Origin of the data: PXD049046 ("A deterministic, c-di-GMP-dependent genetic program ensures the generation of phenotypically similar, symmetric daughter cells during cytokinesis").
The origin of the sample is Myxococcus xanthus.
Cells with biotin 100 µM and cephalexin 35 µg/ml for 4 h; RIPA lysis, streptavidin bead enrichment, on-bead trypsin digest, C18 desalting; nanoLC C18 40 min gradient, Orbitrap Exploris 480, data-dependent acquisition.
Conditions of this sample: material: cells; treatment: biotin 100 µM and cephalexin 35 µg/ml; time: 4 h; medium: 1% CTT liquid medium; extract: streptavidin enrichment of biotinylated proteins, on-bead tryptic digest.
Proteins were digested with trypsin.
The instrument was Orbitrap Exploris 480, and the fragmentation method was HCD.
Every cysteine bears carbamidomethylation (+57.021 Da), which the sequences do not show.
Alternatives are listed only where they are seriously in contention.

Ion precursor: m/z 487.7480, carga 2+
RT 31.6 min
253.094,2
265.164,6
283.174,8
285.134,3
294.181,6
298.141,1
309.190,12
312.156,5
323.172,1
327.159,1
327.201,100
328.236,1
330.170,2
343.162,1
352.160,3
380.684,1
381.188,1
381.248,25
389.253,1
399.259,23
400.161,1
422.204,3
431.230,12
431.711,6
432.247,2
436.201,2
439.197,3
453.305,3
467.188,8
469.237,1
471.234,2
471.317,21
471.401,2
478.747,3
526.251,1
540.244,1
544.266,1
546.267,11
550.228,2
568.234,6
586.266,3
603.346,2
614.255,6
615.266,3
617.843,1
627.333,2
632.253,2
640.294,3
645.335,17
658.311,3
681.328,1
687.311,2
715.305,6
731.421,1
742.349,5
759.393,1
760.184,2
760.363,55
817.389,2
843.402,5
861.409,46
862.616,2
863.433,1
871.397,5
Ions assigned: 294.18 is y2+, 546.27 is y4+, 645.34 is y5+, 323.17 is y5++, 760.36 is y6+, 380.68 is y6++, 861.41 is y7+, 330.17 is b3+, 544.27 is b5+, 681.33 is b6+, 627.33 is y5-H2O+, 742.35 is y6-H2O+, 843.40 is y7-H2O+, 422.20 is y7-H2O++, 312.16 is b3-H2O+, 526.25 is b5-H2O+, 478.75 is prec-H2O++, 352.16 is internal-VDH, 400.16 is internal-DHF, 467.19 is internal-DVDH
Top hit: LTDVDHFK
Confidence: 0.90
Mass error: -5.6 ppm
Explained intensity: 38%
Backbone bonds with an ion: 6 of 7
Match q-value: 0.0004
Observed mass: 973.481 Da
Specificity: one end was not made by the enzyme
Order not shown by the fragments: F7-K8